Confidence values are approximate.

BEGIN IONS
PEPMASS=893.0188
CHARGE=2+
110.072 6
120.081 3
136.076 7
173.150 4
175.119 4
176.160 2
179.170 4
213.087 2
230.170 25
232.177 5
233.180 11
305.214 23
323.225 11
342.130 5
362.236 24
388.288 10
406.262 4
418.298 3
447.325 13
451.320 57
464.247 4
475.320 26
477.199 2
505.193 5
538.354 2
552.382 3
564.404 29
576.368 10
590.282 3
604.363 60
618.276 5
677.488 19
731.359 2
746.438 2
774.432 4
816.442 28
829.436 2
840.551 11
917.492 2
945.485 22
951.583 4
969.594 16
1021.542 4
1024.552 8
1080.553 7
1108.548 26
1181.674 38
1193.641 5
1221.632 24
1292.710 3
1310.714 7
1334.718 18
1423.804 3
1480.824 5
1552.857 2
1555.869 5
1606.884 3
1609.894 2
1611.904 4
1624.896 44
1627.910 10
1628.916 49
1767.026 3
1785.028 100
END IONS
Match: [TMTpro]-GIEPDEYLLK[TMTpro] (prob. 99%)
Mods: a TMTpro tag on the N-terminus and a TMTpro tag on K10; Calculated mass: 1784.0217 Da; Precursor error: +0.8 ppm; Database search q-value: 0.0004; Protein: Nuclease EXOG, mitochondrial (EXOG, A0A9F2N057); Protein positions: 346-355
Peak identities: imm(Y) 136.076, internal PD 213.087, cleaved tag 305.214, internal EPD 342.130, b1 362.236, a2 447.325, y1 451.320, b2 475.320, internal PDEY 505.193, y2 564.404, a3 576.368, b3 604.363, internal PDEYL 618.276, y3 677.488, internal PDEYLL 731.359, b5 816.442, y4 840.551, a6 917.492, b6 945.485, y5-H2O 951.583, y5 969.594, a7 1080.553, b7 1108.548, y7 1181.674, a8 1193.641, b8 1221.632, y8-H2O 1292.710, y8 1310.714, b9 1334.718, y9 1423.804, prec 1785.028

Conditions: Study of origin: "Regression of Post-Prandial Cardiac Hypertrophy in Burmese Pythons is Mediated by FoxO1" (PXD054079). Organism(s): Python bivittatus. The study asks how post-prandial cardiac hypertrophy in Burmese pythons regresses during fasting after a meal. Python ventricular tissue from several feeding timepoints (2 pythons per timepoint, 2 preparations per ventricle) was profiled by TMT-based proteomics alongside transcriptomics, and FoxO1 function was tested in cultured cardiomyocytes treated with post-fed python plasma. Conditions of this sample: material: heart ventricle tissue; mixed: pooled feeding timepoints (TMT multiplex). Digestion enzyme: trypsin. The instrument was Q Exactive HF-X. Note that fragments of known charge are reported as if singly charged.